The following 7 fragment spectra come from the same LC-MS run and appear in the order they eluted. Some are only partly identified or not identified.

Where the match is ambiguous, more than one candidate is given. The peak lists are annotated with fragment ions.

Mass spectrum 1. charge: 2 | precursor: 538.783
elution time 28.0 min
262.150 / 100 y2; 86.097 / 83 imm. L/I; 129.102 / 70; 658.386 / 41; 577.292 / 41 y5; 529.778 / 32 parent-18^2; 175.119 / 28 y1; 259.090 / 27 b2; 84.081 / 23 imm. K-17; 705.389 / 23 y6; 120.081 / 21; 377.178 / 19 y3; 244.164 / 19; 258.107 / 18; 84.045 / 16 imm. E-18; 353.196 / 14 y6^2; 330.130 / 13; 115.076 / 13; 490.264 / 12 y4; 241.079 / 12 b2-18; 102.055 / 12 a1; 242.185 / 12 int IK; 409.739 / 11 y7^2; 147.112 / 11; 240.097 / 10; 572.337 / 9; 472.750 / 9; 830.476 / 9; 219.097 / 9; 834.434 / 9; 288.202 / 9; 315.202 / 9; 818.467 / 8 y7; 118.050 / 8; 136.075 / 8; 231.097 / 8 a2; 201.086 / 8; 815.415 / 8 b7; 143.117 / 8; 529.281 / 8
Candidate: EQ[+0.9840]IKSLN[+0.9840]SR
Est. probability: 98%
Calculated monoisotopic mass: 1075.5510 Da | Observed mass: 1075.551 Da | Residues the ladder does not order: E1-Q2

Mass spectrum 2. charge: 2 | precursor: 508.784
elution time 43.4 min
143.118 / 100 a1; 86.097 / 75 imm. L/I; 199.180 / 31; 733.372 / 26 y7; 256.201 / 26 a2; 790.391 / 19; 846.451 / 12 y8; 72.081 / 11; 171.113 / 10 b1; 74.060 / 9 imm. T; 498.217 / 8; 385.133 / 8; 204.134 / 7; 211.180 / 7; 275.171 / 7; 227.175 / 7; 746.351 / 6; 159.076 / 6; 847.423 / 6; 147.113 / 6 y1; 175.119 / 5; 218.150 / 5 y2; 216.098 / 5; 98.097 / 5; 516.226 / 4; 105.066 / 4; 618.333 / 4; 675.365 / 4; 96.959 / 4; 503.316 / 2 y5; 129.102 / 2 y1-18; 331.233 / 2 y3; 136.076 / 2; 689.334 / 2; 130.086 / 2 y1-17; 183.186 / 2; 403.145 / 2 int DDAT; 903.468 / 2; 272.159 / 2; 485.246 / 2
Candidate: [+57.0215]-LLDDATLAK
Est. probability: 35%
Next best: LLDD[+57.0215]ATLAK, probability 30%; LLD[+57.0215]DATLAK, probability 5%
These differ only in where the modification sits.
Observed mass: 1015.553 Da

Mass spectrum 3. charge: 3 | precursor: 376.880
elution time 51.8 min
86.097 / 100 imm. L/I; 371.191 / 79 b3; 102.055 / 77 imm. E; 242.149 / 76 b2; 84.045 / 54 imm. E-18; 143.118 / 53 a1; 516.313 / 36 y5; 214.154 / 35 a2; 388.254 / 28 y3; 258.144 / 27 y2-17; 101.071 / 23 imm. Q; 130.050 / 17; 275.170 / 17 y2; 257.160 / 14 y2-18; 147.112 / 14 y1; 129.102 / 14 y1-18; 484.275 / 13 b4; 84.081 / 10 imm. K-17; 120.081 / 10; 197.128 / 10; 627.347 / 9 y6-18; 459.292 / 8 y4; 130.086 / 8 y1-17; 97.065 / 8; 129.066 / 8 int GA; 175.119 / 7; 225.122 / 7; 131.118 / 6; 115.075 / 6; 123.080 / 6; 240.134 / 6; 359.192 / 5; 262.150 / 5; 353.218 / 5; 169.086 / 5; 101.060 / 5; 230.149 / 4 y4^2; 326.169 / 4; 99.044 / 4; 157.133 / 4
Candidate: [+57.0215]-LAELEGALQK
Est. probability: 70%
Observed mass: 1127.618 Da

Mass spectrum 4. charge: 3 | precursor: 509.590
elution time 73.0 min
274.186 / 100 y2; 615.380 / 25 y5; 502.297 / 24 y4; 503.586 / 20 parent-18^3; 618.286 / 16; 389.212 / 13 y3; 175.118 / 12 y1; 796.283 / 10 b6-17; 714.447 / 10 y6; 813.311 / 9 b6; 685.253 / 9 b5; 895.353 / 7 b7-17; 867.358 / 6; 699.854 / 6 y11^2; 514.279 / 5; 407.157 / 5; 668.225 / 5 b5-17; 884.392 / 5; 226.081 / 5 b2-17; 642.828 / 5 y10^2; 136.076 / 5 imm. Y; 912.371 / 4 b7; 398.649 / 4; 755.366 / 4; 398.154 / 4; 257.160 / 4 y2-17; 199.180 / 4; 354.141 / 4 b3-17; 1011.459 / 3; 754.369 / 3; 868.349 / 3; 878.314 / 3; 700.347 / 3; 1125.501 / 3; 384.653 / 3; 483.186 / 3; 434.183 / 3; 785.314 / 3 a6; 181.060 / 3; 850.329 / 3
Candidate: QNQEYQVLLDVR, carrying a sodium ion in place of a proton (+21.982 Da) at an undetermined site
Est. probability: 90%
Observed mass: 1525.748 Da

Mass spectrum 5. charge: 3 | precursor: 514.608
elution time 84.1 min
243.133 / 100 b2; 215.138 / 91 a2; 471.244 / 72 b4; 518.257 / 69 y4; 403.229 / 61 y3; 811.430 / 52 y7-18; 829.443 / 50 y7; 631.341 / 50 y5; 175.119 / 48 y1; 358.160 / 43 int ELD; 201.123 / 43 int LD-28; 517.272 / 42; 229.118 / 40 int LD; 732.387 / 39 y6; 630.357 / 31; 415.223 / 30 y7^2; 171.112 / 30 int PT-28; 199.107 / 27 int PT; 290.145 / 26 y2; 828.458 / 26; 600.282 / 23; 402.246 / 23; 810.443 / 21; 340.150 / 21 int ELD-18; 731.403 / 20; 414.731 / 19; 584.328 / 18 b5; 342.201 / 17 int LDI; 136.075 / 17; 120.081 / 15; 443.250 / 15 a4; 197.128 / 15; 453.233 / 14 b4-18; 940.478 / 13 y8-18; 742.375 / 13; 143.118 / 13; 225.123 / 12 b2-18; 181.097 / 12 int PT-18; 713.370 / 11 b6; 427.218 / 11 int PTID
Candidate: IELDIEPTIDLN[+0.9840]R
Est. probability: 95%
Calculated monoisotopic mass: 1540.7985 Da | Observed mass: 1540.802 Da | Residues the ladder does not order: I1-E2, L3-D4

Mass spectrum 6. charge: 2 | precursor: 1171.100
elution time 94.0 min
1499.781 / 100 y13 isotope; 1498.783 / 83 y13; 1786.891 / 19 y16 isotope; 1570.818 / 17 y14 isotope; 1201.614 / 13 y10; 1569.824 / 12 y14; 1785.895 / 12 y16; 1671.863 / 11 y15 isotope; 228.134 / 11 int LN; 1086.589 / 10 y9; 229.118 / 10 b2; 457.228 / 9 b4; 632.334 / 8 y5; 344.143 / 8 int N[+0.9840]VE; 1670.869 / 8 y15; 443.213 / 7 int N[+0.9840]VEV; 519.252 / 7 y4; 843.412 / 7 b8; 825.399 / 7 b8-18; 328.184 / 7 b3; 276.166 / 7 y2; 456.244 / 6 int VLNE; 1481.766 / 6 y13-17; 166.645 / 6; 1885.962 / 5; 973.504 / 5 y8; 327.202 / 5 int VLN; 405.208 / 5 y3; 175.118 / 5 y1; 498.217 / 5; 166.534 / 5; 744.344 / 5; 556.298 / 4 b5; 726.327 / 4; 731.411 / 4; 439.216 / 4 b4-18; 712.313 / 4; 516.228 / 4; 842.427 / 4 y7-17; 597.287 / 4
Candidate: LN[+0.9840]VEVDTAPTVDLNQVLNETR
Est. probability: 85%
Calculated monoisotopic mass: 2340.1809 Da | Observed mass: 2340.185 Da | Residues the ladder does not order: L1-N2, P9-V11, N14-V16

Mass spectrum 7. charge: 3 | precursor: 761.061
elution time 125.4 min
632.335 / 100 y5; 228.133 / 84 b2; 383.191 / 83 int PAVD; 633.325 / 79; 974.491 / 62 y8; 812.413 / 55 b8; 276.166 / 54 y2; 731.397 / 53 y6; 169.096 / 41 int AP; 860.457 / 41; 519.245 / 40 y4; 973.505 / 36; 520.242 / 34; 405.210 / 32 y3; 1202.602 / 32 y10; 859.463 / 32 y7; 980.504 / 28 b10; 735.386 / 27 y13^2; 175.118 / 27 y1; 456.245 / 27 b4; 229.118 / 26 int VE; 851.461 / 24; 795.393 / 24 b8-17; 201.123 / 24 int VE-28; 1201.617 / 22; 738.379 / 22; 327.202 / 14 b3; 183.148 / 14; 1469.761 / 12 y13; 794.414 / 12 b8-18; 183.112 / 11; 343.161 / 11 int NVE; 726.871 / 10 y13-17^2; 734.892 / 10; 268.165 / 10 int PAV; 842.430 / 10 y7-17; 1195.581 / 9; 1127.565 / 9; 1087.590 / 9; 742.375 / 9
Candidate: LNVEVDAAPAVDLN[+0.9840]QVLNETR
Est. probability: 85%
Next best: LNVEVDAAPAVDLNQ[+0.9840]VLNETR, probability 5%
These differ only in where the modification sits.
Calculated monoisotopic mass: 2280.1598 Da | Observed mass: 2280.161 Da | Residues the ladder does not order: L1-N2, V5-A8, P9-A10, D12-L13

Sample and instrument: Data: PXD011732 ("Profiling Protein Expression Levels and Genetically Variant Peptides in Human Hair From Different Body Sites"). The sample material stems from Homo sapiens. Cleavage enzyme: trypsin. The mass spectrometer used was Q Exactive, with HCD as the fragmentation method.